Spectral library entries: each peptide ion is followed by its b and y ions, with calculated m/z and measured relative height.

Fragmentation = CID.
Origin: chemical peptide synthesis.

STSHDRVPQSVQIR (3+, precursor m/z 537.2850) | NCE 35
175.119 22 y1
189.087 29 b2
207.093 4 b4^2+
208.634 4 y3^2+
258.169 28 y4^2+
276.119 1 b3
288.203 15 y2
301.685 2 y5^2+
342.657 109 b6^2+
365.714 6 y6^2+
392.191 96 b7^2+
413.178 36 b4
414.240 261 y7^2+
416.262 69 y3
440.717 48 b8^2+
463.775 27 y8^2+
504.746 188 b9^2+
515.330 76 y4
528.205 41 b5
541.825 36 y9^2+
548.263 12 b10^2+
597.797 16 b11^2+
599.339 344 y10^2+
602.362 227 y5
661.826 68 b12^2+
667.868 514 y11^2+
684.306 37 b6
711.384 999 y12^2+
718.368 27 b13^2+
730.421 73 y6
761.908 21 y13^2+
783.374 137 b7
827.473 203 y7
880.427 3 b8
926.542 15 y8
1008.486 5 b9
1095.518 3 b10
1194.586 4 b11

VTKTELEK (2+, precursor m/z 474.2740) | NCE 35
147.113 86 y1
201.123 188 b2
215.637 27 b4^2+
276.155 71 y2
280.158 11 b5^2+
310.169 27 y5^2+
329.218 182 b3
336.700 33 b6^2+
374.216 476 y6^2+
389.239 219 y3
424.740 999 y7^2+
430.266 398 b4
518.282 116 y4
559.309 204 b5
619.330 631 y5
672.393 105 b6
747.425 714 y6
801.435 151 b7
848.472 145 y7

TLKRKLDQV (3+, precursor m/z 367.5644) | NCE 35
118.086 61 y1
215.139 75 b2
246.145 44 y2
250.171 3 b4^2+
301.679 2 y5^2+
314.219 11 b5^2+
343.234 1 b3
361.172 2 y3
370.761 6 b6^2+
379.730 20 y6^2+
428.274 999 b7^2+
443.777 280 y7^2+
492.303 841 b8^2+
499.335 1 b4
500.319 64 y8^2+
602.351 1 y5
627.430 1 b5
740.514 4 b6
758.452 1 y6
855.541 3 b7

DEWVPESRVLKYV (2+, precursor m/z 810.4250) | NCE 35
245.077 26 b2
281.150 26 y2
389.253 1 y6^2+
409.245 36 y3
431.156 305 b3
432.769 4 y7^2+
497.290 6 y8^2+
500.230 5 b8^2+
522.329 15 y4
530.225 135 b4
545.816 115 y9^2+
549.764 4 b9^2+
595.351 49 y10^2+
606.306 8 b10^2+
621.397 7 y5
627.277 7 b5
670.354 11 b11^2+
688.390 77 y11^2+
751.886 451 b12^2+
752.912 169 y12^2+
756.320 9 b6
777.498 39 y6
843.352 3 b7
864.530 81 y7
993.573 20 y8
999.453 19 b8
1090.625 999 y9
1098.521 50 b9
1189.694 52 y10
1211.605 188 b10
1339.700 71 b11
1375.773 8 y11
1502.764 1 b12

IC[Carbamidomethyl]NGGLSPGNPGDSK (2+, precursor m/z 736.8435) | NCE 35
234.145 54 y2
274.122 64 b2
349.172 16 y3
386.185 3 y8^2+
388.165 21 b3
406.193 14 y4
429.701 5 y9^2+
445.186 22 b4
486.243 28 y10^2+
502.208 32 b5
503.246 651 y5
514.754 6 y11^2+
543.265 6 y12^2+
600.286 16 y13^2+
615.292 113 b6
617.289 43 y6
674.310 72 y7
680.302 105 y14^2+
702.324 176 b7
771.363 999 y8
799.377 5 b8
856.398 22 b9
858.395 674 y9
970.441 339 b10
971.479 216 y10
1028.501 71 y11
1067.494 13 b11
1085.522 94 y12
1124.515 8 b12
1199.565 225 y13
1239.542 115 b13
1326.574 14 b14
1359.596 4 y14

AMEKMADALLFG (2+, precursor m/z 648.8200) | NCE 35
203.085 6 b2
223.108 213 y2
331.654 3 b6^2+
332.127 14 b3
336.192 95 y3
389.167 15 b7^2+
449.276 62 y4
460.222 59 b4
481.228 77 b9^2+
483.260 1 y9^2+
520.313 39 y5
537.770 527 b10^2+
547.781 10 y10^2+
591.263 19 b5
611.304 999 b11^2+
613.301 8 y11^2+
635.340 63 y6
662.300 90 b6
706.377 17 y7
777.327 71 b7
837.417 10 y8
848.364 140 b8
961.448 326 b9
965.512 9 y9
1074.532 746 b10
1094.555 25 y10

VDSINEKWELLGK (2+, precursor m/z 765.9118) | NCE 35
215.103 1 b2
302.135 19 b3
317.218 39 y3
373.216 3 y6^2+
393.703 1 b7^2+
415.219 3 b4
430.302 50 y4
437.263 11 y7^2+
529.262 18 b5
558.806 131 y9^2+
559.345 131 y5
607.806 17 b10^2+
615.348 50 y10^2+
658.864 999 y11^2+
664.348 13 b11^2+
692.859 12 b12^2+
716.378 157 y12^2+
745.424 141 y6
786.399 6 b7
873.519 81 y7
972.479 25 b8
1002.562 60 y8
1101.521 53 b9
1116.605 137 y9
1214.605 64 b10
1229.689 14 y10
1316.721 21 y11
1327.689 75 b11
1384.711 118 b12

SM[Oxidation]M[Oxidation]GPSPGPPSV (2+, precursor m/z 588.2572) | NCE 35
205.118 4 y2
235.075 18 b2
302.171 12 y3
382.110 49 b3
399.224 138 y4
439.132 42 b4
456.245 26 y5
536.184 28 b5
553.298 999 y6
623.216 814 b6
640.330 17 y7
720.269 9 b7
737.383 47 y8
777.291 117 b8
794.404 65 y9
874.343 15 b9
941.440 9 y10
971.396 2 b10
1058.428 18 b11
1088.475 1 y11

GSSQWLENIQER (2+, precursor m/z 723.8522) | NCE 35
232.093 1 b3
304.162 148 y2
360.151 27 b4
432.220 537 y3
451.241 1 y7^2+
544.280 17 y8^2+
545.304 207 y4
546.231 261 b5
608.309 89 y9^2+
651.826 111 y10^2+
659.315 806 b6
659.347 806 y5
695.341 23 y11^2+
788.357 999 b7
788.390 999 y6
901.474 698 y7
902.400 295 b8
1015.484 208 b9
1087.553 385 y8
1143.543 104 b10
1215.612 11 y9
1272.585 77 b11

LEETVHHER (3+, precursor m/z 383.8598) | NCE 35
175.119 14 y1
221.114 17 y3^2+
243.134 228 b2
289.643 39 y4^2+
304.162 16 y2
339.178 19 y5^2+
355.179 23 b6^2+
372.177 58 b3
423.709 2 b7^2+
441.220 37 y3
454.223 999 y7^2+
473.224 7 b4
488.230 11 b8^2+
518.744 448 y8^2+
572.293 2 b5
578.279 17 y4
677.348 3 y5
709.352 4 b6
778.395 1 y6
907.438 1 y7

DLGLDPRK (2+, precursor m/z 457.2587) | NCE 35
147.113 4 y1
229.118 83 b2
258.150 5 y4^2+
286.140 156 b3
303.214 2 y2
314.692 15 y5^2+
343.203 344 y6^2+
384.206 3 b7^2+
400.267 999 y3
514.251 97 b5
515.294 105 y4
611.304 2 b6
628.378 36 y5
685.399 258 y6
767.405 17 b7
798.483 1 y7